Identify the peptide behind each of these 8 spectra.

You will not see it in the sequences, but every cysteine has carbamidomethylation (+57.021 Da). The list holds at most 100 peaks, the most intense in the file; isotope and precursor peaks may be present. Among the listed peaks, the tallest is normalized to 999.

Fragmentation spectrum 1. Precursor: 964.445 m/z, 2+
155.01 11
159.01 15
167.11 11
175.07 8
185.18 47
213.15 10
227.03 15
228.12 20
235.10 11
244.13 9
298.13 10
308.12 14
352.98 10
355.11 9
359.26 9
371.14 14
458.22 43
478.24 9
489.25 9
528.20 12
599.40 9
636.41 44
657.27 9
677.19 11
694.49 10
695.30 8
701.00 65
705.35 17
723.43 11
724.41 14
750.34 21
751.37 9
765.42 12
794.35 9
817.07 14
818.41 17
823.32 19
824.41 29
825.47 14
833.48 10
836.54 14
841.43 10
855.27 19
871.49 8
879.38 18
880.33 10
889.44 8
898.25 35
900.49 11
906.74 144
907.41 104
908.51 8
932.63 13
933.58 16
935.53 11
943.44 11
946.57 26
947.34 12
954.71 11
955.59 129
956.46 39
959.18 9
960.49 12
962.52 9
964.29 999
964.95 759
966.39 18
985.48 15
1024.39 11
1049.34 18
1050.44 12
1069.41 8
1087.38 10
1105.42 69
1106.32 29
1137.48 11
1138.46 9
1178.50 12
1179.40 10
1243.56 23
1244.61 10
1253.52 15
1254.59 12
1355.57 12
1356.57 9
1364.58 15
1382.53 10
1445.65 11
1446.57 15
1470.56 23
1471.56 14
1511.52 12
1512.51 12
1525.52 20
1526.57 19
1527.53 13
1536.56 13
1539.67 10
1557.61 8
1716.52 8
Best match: DFK[+8.0142]EER[+10.0083]PEEYESWR[+10.0083]
Match confidence: 99%
Fragment ions:
imm(W)	159.01
y1-H2O	167.11
y1	185.18
a2	235.10
y3	458.22
b4	528.20
y9++	636.41
b5	657.27
y10++	701.00
y5	750.34
y5 iso1	751.37
y11++	765.42
b6	823.32
y12++	833.48
y6	879.38
y6 iso1	880.33
y13++	906.74
p-H2O++	955.59
b8	1049.34
b8 iso1	1050.44
y8-H2O	1087.38
y8	1105.42
y8 iso1	1106.32
b9	1178.50
b9 iso1	1179.40
y9-H2O	1253.52
y10-H2O	1382.53
b11	1470.56
b11 iso1	1471.56
b12-H2O	1539.67
b12	1557.61

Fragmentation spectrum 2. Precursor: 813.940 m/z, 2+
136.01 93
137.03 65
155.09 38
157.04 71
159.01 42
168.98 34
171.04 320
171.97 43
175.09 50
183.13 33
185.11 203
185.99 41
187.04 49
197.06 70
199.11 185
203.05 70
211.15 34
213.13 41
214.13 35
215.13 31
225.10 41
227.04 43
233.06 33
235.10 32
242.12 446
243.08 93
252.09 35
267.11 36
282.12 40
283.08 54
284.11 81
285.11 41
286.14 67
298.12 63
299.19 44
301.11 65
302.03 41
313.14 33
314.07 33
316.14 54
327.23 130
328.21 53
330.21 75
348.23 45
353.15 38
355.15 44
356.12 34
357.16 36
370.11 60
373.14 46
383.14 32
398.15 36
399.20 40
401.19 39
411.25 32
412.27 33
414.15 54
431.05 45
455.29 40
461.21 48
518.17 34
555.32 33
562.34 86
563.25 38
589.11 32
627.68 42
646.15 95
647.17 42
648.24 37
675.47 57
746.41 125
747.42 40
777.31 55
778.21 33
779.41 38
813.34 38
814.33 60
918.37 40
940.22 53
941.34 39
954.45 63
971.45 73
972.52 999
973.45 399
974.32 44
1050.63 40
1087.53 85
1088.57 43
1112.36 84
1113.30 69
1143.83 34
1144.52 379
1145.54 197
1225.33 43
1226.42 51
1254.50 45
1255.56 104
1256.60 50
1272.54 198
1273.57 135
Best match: LGALQGDPEALTLYR[+10.0083]
Match confidence: 99%
Fragment ions:
imm(Y)	136.01
b2	171.04
y1	185.11
b3	242.12
a4	327.23
y2	348.23
b4	355.15
a5	455.29
y3	461.21
y4	562.34
y4 iso1	563.25
y5	675.47
y6	746.41
y6 iso1	747.42
y8-H2O	954.45
y8	972.52
y8 iso1	973.45
y9	1087.53
y9 iso1	1088.57
y10	1144.52
y10 iso1	1145.54
y11-NH3	1255.56
y11-NH3 iso1	1256.60
y11	1272.54
y11 iso1	1273.57

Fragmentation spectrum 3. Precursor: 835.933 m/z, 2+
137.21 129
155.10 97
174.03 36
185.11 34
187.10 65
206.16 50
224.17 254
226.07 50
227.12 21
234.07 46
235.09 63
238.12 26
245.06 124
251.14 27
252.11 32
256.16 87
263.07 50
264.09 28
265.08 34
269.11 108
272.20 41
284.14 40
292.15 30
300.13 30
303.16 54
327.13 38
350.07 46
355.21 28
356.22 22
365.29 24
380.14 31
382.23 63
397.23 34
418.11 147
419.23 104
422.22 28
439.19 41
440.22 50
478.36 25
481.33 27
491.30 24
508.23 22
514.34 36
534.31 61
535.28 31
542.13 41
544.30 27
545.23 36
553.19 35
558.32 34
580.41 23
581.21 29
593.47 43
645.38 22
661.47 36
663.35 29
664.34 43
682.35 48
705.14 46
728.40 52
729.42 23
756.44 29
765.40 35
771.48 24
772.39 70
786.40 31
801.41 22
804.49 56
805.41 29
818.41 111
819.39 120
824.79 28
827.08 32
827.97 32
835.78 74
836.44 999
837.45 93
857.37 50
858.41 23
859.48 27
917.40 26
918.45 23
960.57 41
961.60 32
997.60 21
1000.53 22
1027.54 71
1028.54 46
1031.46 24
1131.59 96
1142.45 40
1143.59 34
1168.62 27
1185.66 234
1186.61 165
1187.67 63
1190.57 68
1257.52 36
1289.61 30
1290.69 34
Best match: MMSK[+8.0142]PQTSGAYVLNK[+8.0142]
Match confidence: 99%
Fragment ions:
y1	155.10
a2	235.09
b2-H2O	245.06
y2-H2O	251.14
y2-NH3	252.11
b2	263.07
y2	269.11
b3	350.07
y3	382.23
y4	481.33
y11++	593.47
y12++	661.47
y7	772.39
p-H2O++	827.08
y8	859.48
y9	960.57
b10	1027.54
b10 iso1	1028.54
y11-NH3	1168.62
y11	1185.66
y11 iso1	1186.61
b11	1190.57
b12	1289.61

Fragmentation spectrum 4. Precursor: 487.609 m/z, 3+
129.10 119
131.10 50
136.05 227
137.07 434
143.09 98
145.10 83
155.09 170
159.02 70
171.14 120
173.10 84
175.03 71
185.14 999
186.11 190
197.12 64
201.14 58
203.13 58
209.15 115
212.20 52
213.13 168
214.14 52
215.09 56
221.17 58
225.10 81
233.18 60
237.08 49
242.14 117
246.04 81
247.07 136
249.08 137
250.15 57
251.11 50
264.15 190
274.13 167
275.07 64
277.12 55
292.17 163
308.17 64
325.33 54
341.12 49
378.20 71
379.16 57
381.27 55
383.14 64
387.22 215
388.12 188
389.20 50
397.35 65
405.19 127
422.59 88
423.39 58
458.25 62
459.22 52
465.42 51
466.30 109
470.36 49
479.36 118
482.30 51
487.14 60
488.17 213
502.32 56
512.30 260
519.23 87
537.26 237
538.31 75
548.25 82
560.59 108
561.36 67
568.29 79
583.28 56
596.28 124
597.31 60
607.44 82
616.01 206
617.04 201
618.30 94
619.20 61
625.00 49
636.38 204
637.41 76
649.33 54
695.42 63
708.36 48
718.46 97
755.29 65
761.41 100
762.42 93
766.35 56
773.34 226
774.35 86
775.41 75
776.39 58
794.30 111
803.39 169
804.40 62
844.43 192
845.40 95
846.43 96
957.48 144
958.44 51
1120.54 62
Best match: VIQYLAHVASSHK[+8.0142]
Match confidence: 99%
Fragment ions:
imm(Y)	136.05
y1-H2O	137.07
y1	155.09
a2	185.14
b2	213.13
y2-H2O	274.13
y2	292.17
b3	341.12
y7++	387.22
y8++	422.59
y4	466.30
y9++	479.36
y5-H2O	519.23
y5	537.26
y5 iso1	538.31
y6-H2O	618.30
y11++	625.00
y6	636.38
y6 iso1	637.41
y7	773.34
y7 iso1	774.35
y8	844.43
y8 iso1	845.40
y9	957.48
y9 iso1	958.44
y10	1120.54

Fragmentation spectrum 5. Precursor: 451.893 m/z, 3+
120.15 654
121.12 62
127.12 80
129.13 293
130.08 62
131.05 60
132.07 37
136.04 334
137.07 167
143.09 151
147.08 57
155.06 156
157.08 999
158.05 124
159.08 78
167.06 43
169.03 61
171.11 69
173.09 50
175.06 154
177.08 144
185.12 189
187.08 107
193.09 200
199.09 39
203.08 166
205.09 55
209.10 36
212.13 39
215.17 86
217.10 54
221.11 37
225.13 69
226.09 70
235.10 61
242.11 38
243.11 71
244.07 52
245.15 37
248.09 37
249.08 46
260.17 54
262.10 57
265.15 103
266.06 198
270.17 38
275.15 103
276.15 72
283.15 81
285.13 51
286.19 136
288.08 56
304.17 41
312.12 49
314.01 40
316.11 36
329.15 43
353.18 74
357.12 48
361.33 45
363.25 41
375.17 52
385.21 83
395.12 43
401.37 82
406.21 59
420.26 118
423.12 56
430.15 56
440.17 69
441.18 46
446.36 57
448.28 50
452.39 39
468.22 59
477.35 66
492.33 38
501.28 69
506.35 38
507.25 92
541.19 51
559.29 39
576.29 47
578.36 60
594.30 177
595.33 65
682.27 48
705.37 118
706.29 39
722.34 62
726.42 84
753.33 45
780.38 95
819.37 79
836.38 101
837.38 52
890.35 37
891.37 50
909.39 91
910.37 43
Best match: AIEGFNQSSHQK[+8.0142]
Match confidence: 99%
Fragment ions:
imm(F)	120.15
y1	155.06
a2	157.08
b2-H2O	167.06
b2	185.12
y2-H2O	265.15
y2-NH3	266.06
y2	283.15
a3	286.19
y3	420.26
y4	507.25
y5	594.30
y5 iso1	595.33
y6-NH3	705.37
y6-NH3 iso1	706.29
y6	722.34
y7	836.38
y7 iso1	837.38

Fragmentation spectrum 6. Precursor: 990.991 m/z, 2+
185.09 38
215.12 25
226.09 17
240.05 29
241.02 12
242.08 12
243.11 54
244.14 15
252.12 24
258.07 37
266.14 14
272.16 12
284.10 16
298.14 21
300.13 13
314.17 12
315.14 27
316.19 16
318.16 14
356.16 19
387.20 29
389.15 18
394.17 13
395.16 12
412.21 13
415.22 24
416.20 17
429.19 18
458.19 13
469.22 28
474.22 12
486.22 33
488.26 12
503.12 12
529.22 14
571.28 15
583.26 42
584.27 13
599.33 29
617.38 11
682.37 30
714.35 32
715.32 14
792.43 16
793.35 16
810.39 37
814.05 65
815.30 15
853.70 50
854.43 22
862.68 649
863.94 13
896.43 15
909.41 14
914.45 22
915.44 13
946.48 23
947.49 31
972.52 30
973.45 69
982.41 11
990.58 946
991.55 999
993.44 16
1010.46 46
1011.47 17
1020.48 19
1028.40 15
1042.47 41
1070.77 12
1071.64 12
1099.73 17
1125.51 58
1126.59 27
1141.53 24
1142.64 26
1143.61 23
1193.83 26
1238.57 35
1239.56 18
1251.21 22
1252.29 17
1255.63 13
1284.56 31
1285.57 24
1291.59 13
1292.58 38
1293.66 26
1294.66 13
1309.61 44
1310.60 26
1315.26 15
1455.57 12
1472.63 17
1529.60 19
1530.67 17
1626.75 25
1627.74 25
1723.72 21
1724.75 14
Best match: EQPPGYAIDTVQVNGQEK[+8.0142]
Match confidence: 99%
Fragment ions:
b2-H2O	240.05
b2	258.07
y2-H2O	266.14
y2	284.10
y3-H2O	394.17
y3	412.21
y4	469.22
y5	583.26
y5 iso1	584.27
y6	682.37
y7-H2O	792.43
y7-NH3	793.35
y7	810.39
y15++	814.05
y16++	862.68
y8	909.41
y9-NH3	993.44
y9	1010.46
y9 iso1	1011.47
y10	1125.51
y10 iso1	1126.59
y11	1238.57
y11 iso1	1239.56
y12-H2O	1291.59
y12-NH3	1292.58
y12-NH3 iso1	1293.66
y12	1309.61
y12 iso1	1310.60
y13	1472.63
y15	1626.75
y15 iso1	1627.74

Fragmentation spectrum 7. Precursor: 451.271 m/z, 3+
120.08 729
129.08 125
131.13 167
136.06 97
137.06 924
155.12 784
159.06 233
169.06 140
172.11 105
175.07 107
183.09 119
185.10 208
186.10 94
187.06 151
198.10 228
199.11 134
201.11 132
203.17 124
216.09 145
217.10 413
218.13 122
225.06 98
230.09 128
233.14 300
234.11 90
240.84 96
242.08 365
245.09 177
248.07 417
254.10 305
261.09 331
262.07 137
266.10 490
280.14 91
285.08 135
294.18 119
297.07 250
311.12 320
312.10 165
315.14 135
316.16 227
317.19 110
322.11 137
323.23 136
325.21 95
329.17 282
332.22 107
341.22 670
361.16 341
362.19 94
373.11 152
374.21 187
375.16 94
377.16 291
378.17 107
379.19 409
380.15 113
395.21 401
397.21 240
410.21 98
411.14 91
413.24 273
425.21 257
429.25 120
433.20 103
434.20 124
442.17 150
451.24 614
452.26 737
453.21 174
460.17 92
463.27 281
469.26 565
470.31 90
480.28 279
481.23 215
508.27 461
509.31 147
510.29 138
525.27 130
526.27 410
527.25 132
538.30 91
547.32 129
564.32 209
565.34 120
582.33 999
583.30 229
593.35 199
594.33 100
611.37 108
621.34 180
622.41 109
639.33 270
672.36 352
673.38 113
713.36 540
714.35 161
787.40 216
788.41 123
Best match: EK[+8.0142]FLLMLQSVK[+8.0142]
Match confidence: 99%
Fragment ions:
imm(F)	120.08
y1-H2O	137.06
y1	155.12
b2-H2O	248.07
y2	254.10
b2	266.10
y3	341.22
b3-H2O	395.21
b3	413.24
y4	469.26
b4-H2O	508.27
b4-H2O iso1	509.31
b4	526.27
b4 iso1	527.25
y5	582.33
y5 iso1	583.30
b5	639.33
y6	713.36
y6 iso1	714.35

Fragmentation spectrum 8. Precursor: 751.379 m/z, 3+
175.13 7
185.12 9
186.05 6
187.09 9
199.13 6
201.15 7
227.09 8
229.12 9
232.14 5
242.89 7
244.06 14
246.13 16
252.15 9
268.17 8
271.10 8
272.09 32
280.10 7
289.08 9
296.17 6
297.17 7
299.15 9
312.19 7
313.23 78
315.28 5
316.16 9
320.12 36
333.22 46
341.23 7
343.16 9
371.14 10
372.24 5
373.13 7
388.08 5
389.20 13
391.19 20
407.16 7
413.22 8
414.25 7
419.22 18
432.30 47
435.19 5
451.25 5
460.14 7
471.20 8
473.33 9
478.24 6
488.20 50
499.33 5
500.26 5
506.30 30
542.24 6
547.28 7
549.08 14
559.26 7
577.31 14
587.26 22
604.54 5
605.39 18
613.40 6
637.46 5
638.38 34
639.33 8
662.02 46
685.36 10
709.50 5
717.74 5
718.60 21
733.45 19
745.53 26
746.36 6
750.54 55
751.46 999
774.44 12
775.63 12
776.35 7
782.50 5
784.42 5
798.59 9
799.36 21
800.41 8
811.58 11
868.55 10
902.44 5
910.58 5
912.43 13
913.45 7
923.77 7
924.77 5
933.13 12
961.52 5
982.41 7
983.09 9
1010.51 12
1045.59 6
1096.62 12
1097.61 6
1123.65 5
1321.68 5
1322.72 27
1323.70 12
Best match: QCVENADLPEGEK[+8.0142]K[+8.0142]PIDQR[+10.0083]
Match confidence: 99%
Fragment ions:
y1	185.12
b2-NH3	272.09
b2	289.08
y2-NH3	296.17
y2	313.23
y5++	320.12
b3-NH3	371.14
b4-H2O	499.33
y9++	549.08
y10-H2O++	604.54
y5	638.38
y5 iso1	639.33
y11++	662.02
b6-NH3	685.36
y12-H2O++	709.50
y12++	718.60
p-H2O+++	745.53
y6	774.44
y13++	776.35
y14++	811.58
y15++	868.55
a8	902.44
y7	910.58
b8-H2O	912.43
b8-H2O iso1	913.45
y16++	933.13
b17-H2O++	961.52
y17++	982.41
y9	1096.62
y9 iso1	1097.61
y11	1322.72
y11 iso1	1323.70

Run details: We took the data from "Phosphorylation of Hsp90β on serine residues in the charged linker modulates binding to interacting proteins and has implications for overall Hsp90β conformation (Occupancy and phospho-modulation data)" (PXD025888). Species of origin: Homo sapiens. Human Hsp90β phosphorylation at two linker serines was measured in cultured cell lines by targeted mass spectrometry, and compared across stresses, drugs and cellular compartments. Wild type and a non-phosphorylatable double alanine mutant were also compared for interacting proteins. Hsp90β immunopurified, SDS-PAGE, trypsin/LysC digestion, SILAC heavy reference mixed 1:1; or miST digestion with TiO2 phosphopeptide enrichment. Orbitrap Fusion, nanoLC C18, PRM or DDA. Recorded on Orbitrap Fusion. Expect fragment mass errors of up to 0.5 m/z.